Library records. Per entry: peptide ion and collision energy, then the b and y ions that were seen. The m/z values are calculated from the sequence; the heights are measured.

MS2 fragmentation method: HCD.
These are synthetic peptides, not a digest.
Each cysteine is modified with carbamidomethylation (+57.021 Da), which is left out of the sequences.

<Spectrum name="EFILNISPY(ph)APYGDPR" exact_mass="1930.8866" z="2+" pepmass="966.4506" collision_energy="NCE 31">
<masses>175.1190 272.1717 277.1183 390.2024 503.2864 558.2315 617.3293 704.3362 730.4134 775.3734 1115.4558 1202.4878 1315.5719 1429.6147 1542.6989</masses>
<heights>30 1000 190 120 20 20 60 70 70 20 270 370 60 40 30</heights>
<ann>"y1+" "y2+" "b2+" "b3+" "b4+" "y9++" "b5+" "y6+" "b6+" "y7+" "y9+" "y10+" "y11+" "y12+" "y13+"</ann>
</Spectrum>

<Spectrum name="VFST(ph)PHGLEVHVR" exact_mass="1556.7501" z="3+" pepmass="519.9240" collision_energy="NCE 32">
<masses>175.1190 247.1441 274.1874 411.2463 473.7645 510.3147 522.2909 639.3573 656.3139 729.8481 752.4413 809.4628 946.5217 1043.5745 1048.4500</masses>
<heights>220 230 80 170 370 150 1000 210 340 590 130 960 290 250 150</heights>
<ann>"y1+" "b2+" "y2+" "y3+" "y8++" "y4+" "y9++" "y5+" "y11++" "y12++" "y6+" "y7+" "y8+" "y9+" "b9+"</ann>
</Spectrum>

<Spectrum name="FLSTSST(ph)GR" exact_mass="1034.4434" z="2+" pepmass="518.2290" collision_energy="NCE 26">
<masses>175.1190 232.1404 261.1598 344.6367 348.1918 388.1527 444.6948 587.2185 688.2662 775.2982 888.3823</masses>
<heights>20 70 350 10 60 10 10 120 160 1000 90</heights>
<ann>"y1+" "y2+" "b2+" "y6++" "b3+" "y7++" "y8++" "y5+" "y6+" "y7+" "y8+"</ann>
</Spectrum>

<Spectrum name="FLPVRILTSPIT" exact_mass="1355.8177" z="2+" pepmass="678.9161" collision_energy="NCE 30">
<masses>120.0655 261.1598 330.2024 358.2125 417.2344 420.2787 470.8026 514.3186 518.2820 548.8398 562.8450 605.3819 613.3820 726.4661 839.5502 900.5513 940.5978 999.6197 1027.6299 1096.6725 1209.7566 1237.7667</masses>
<heights>160 460 670 30 180 20 10 40 20 150 50 20 60 50 190 50 150 120 540 1000 40 70</heights>
<ann>"y1+" "b2+" "y3+" "b3+" "y4+" "b7++" "b8++" "b9++" "y5+" "y10++" "b10++" "y11++" "b5+" "b6+" "b7+" "y8+" "b8+" "y9+" "b9+" "y10+" "y11+" "b11+"</ann>
</Spectrum>

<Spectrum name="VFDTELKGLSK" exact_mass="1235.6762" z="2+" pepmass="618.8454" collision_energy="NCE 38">
<masses>147.1128 234.1448 247.1441 347.2289 362.1711 387.7396 404.2504 438.2635 463.2187 495.7769 532.3453 569.3112 592.2613 645.4294 774.4720 875.5197 890.4618 990.5466 1137.6150</masses>
<heights>450 490 390 100 190 20 1000 200 30 150 770 240 60 680 340 620 60 940 250</heights>
<ann>"y1+" "y2+" "b2+" "y3+" "b3+" "y7++" "y4+" "y8++" "b4+" "y9++" "y5+" "y10++" "b5+" "y6+" "y7+" "y8+" "b8+" "y9+" "y10+"</ann>
</Spectrum>

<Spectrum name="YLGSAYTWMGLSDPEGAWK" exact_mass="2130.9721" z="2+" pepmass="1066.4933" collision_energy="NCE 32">
<masses>147.1128 277.1547 333.1921 334.1761 404.2292 461.2507 492.2453 530.2589 590.2933 687.3461 739.3427 802.3730 889.4050 1002.4891 1059.5105 1190.5510 1376.6304 1477.6780 1640.7413 1855.8319</masses>
<heights>40 150 150 50 50 180 60 30 40 1000 30 100 190 70 420 280 220 190 80 30</heights>
<ann>"y1+" "b2+" "y2+" "b3+" "y3+" "y4+" "b5+" "y10++" "y5+" "y6+" "y13++" "y7+" "y8+" "y9+" "y10+" "y11+" "y12+" "y13+" "y14+" "y17+"</ann>
</Spectrum>

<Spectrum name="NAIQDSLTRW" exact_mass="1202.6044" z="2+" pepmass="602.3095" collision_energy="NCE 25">
<masses>186.0873 205.0972 299.1714 361.1983 427.2299 453.2274 462.2459 500.2645 509.7694 542.2569 545.2880 575.3300 629.2889 662.3621 777.3890 905.4476 999.5218 1018.5316</masses>
<heights>430 50 600 60 40 80 110 50 240 30 20 70 10 180 440 1000 50 300</heights>
<ann>"b2+" "y1+" "b3+" "y2+" "b4+" "y7++" "y3+" "b9++" "y8++" "b5+" "y9++" "y4+" "b6+" "y5+" "y6+" "y7+" "b9+" "y8+"</ann>
</Spectrum>

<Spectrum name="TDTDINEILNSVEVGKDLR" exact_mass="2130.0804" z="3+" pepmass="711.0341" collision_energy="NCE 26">
<masses>175.1190 217.0819 288.2030 318.1296 344.2110 403.2299 408.7323 433.1565 458.2665 501.7826 531.3250 546.2406 558.8040 588.3464 615.3461 660.2835 671.8881 687.4148 736.4094 789.3261 793.4308 816.4574 849.9729 902.4102 907.4863 915.5258 922.4496 958.0102 1002.5579 1015.5237 1116.6007 1229.6848 1342.7689</masses>
<heights>20 520 350 100 10 30 20 280 10 20 10 130 100 80 230 20 260 60 260 40 1000 80 370 20 370 30 10 680 40 90 70 60 20</heights>
<ann>"y1+" "b2+" "y2+" "b3+" "y6++" "y3+" "y7++" "b4+" "y8++" "y9++" "y4+" "b5+" "y10++" "y5+" "y11++" "b6+" "y12++" "y6+" "y13++" "b7+" "y14++" "y7+" "y15++" "b8+" "y16++" "y8+" "b17++" "y17++" "y9+" "y18++" "y10+" "y11+" "y12+"</ann>
</Spectrum>

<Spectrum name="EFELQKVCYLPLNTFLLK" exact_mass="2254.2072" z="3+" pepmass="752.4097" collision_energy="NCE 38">
<masses>147.1128 187.1441 260.1969 277.1183 373.2809 388.2029 406.1609 473.2920 519.2449 520.3494 621.3970 647.3035 735.4399 775.3985 848.5240 874.4669 945.5768 1034.4976 1058.6609 1197.5609 1381.7548</masses>
<heights>310 20 250 260 130 70 180 110 30 150 160 40 260 100 230 120 1000 130 90 70 30</heights>
<ann>"y1+" "y3++" "y2+" "b2+" "y3+" "b6++" "b3+" "y8++" "b4+" "y4+" "y5+" "b5+" "y6+" "b6+" "y7+" "b7+" "y8+" "b8+" "y9+" "b9+" "y11+"</ann>
</Spectrum>